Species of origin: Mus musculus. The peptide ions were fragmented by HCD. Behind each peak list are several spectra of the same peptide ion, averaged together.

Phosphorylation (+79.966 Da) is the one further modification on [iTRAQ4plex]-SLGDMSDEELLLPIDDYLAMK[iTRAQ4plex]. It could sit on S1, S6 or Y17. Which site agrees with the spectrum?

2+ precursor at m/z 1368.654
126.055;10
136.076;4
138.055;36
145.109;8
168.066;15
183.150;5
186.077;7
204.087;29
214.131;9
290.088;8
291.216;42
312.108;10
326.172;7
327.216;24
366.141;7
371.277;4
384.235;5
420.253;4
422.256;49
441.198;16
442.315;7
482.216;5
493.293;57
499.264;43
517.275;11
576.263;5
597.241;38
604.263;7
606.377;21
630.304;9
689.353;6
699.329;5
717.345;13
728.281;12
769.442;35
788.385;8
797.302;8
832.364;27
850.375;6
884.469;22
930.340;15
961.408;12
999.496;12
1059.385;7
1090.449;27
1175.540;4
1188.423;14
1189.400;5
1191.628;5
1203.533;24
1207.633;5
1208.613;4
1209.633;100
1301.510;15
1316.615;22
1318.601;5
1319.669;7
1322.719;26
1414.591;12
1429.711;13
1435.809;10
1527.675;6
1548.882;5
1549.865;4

The modification lies on S1, hence [iTRAQ4plex]-S[Phospho]LGDMSDEELLLPIDDYLAMK[iTRAQ4plex]. When tested against b1+ at 312.108, b4+ at 597.241 and b5+ at 728.281, the placement at S1 holds and the placement at S6 does not. ion(s): b4+ at 597.241, y5+ at 769.442 and y9+ at 1209.633 | fits: S1 | does not fit: Y17.

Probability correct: 0.99
Fragment matches: y1+ 291.216 | y2+ 422.256 | y3+ 493.293 | y4+ 606.377 | y5+ 769.442 | y6+ 884.469 | y7+ 999.496 | y9+ 1209.633 | y10+ 1322.719 | y11+ 1435.809 | y12+ 1548.882 | b1+ 312.108 | b3+ 482.216 | b4+ 597.241 | b5+ 728.281 | b7+ 930.340 | b8+ 1059.385 | b9+ 1188.423 | b10+ 1301.510 | b11+ 1414.591 | b12+ 1527.675 | y9-H2O+ 1191.628 | b2-H3PO4+ 327.216 | b3-H3PO4+ 384.235 | b4-H3PO4+ 499.264 | b5-H3PO4+ 630.304 | b6-H2O+ 797.302 | b7-H3PO4+ 832.364 | b8-H3PO4+ 961.408 | b9-H3PO4+ 1090.449 | b10-H3PO4+ 1203.533 | b11-H3PO4+ 1316.615 | b12-H3PO4+ 1429.711 | parent-H3PO4++ 1319.669 | int PID 326.172 | int PIDD 441.198 | int PIDDY 604.263 | int PIDDYL 717.345 | immonium Y 136.076 | cleaved tag 145.109 | y12+ M+1 1549.865